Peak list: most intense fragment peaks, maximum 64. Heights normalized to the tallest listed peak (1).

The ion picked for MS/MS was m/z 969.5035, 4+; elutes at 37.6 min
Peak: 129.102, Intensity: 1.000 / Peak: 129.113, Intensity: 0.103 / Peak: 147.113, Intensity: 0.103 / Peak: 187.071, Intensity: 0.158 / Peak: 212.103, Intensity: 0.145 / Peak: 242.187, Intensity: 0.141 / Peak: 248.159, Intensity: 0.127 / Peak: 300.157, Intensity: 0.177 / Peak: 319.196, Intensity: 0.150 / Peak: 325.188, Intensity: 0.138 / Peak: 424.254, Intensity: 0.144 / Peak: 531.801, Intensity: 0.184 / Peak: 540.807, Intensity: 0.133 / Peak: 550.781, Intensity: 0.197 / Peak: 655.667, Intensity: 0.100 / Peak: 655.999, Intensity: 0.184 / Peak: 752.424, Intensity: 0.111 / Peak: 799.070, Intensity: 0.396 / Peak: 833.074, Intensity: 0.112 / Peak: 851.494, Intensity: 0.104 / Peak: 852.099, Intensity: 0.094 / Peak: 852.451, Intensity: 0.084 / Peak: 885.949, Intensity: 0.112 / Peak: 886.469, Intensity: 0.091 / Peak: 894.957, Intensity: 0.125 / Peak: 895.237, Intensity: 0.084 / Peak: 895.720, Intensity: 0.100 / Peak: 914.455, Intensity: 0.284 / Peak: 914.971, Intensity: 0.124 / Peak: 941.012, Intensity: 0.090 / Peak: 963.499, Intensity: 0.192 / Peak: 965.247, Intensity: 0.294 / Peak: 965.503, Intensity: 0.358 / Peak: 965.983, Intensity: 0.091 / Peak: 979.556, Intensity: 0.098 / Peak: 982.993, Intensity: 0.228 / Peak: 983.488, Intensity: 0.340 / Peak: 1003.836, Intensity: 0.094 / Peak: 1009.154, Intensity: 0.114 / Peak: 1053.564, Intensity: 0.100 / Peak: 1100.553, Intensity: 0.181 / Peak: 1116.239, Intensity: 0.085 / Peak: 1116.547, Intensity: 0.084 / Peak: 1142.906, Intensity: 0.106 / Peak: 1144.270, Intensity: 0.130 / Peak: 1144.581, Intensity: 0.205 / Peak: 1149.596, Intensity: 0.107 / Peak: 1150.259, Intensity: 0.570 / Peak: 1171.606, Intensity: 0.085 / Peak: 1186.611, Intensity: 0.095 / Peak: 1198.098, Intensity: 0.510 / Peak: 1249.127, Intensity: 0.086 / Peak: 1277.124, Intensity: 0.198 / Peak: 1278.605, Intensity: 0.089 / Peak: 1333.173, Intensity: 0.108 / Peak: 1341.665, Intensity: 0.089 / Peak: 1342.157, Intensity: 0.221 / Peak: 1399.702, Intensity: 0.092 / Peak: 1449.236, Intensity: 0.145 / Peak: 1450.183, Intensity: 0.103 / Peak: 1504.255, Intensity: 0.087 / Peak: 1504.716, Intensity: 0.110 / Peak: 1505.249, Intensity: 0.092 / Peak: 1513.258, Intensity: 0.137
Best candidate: DALKPNLVQTLEGTPSFVHGGPFANIAHGC(pam)NSVIATK - fair, 70%
Assigned peaks:
- 129.102: y1-18
- 147.113: y1
- 187.071: b2
- 212.103: int(PN)
- 242.187: int(LK)
- 248.159: y2
- 300.157: b3
- 319.196: y3
- 325.188: int(PNL)
- 424.254: int(PNLV)
- 531.801: b10-18^2
- 540.807: b10^2
- 550.781: y10^2
- 655.667: y19^3
- 655.999: y19^3 M+1
- 752.424: b7
- 799.070: y23^3
- 851.494: b8
- 885.949: y17^2
- 914.455: y18^2
- 963.499: y9
- 965.247: parent-17^4
- 965.503: parent-17^4 M+1
- 979.556: b9
- 982.993: y19^2
- 983.488: y19^2 M+1
- 1100.553: y10
- 1149.596: y22^2
- 1171.606: y11
- 1198.098: y23^2
- 1277.124: y25^2
- 1341.665: y26^2
- 1342.157: y26^2 M+1
- 1504.255: y29-17^2

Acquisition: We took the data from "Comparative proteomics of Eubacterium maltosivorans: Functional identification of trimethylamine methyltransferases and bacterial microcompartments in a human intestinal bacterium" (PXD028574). This sample is of Eubacterium maltosivorans origin. Experimental condition: material: cells; medium: basal medium with 2.5 g/L peptone and 2.5 g/L yeast extract; treatment: carnitine; dose: 20 mM; time: late exponential phase. The sample was digested using trypsin. MS/MS on Orbitrap Exploris 480, fragmentation by HCD.